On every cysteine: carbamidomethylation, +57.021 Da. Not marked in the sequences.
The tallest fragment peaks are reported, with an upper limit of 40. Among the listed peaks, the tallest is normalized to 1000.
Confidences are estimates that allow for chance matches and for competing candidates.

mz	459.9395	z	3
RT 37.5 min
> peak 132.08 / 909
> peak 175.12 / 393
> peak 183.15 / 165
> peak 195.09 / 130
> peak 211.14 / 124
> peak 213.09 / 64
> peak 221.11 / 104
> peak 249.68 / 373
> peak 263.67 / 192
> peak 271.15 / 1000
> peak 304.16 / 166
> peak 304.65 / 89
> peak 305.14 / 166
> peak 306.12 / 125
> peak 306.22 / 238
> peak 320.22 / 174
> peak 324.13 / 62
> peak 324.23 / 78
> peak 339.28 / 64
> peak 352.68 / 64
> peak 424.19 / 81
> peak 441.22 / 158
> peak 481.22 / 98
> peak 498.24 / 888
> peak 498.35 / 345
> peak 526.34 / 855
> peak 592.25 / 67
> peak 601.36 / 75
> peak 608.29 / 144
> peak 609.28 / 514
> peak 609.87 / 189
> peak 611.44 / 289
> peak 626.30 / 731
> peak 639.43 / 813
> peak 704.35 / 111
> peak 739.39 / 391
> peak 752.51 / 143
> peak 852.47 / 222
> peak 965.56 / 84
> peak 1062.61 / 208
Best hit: [Dimethyl]-MK[Dimethyl]PILLQGHER
P(correct): 0.90
Formula: C62H108N18O15S; Calculated monoisotopic mass: 1376.7962 Da; Share of listed intensity explained: 82%; Bond coverage: 10 of 10; Taxon: Mus musculus; Order not fixed by the main ion series: none
Annotation: 132.08 -> a1, 175.12 -> y1, 183.15 -> int. PI-CO, 195.09 -> int. GH, 211.14 -> int. PI, 221.11 -> y3(2+), 263.67 -> b4(2+), 304.16 -> y2, 304.65 -> y5-H2O(2+), 305.14 -> y5-NH3(2+), 306.12 -> int. GHE-H2O, 320.22 -> b5(2+), 324.13 -> int. GHE, 324.23 -> int. PIL, 424.19 -> y3-NH3, 441.22 -> y3, 481.22 -> y4-NH3, 498.24 -> y4, 498.35 -> a4, 526.34 -> b4, 601.36 -> y10-NH3(2+), 608.29 -> y5-H2O, 609.28 -> y5-NH3, 609.87 -> y10(2+), 611.44 -> a5, 626.30 -> y5, 639.43 -> b5, 739.39 -> y6, 752.51 -> b6, 852.47 -> y7, 965.56 -> y8, 1062.61 -> y9

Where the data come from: The material is from Mus musculus. Conditions of this sample: strain: C57BL/6; material: primary cortical neurons (embryonic, 7 days in vitro); medium: neurobasal medium with B27; extract: N-terminal peptide enrichment (TAILS); fraction: fraction 2. The peptides result from digestion with trypsin. Fragmentation: HCD; instrument: LTQ Orbitrap.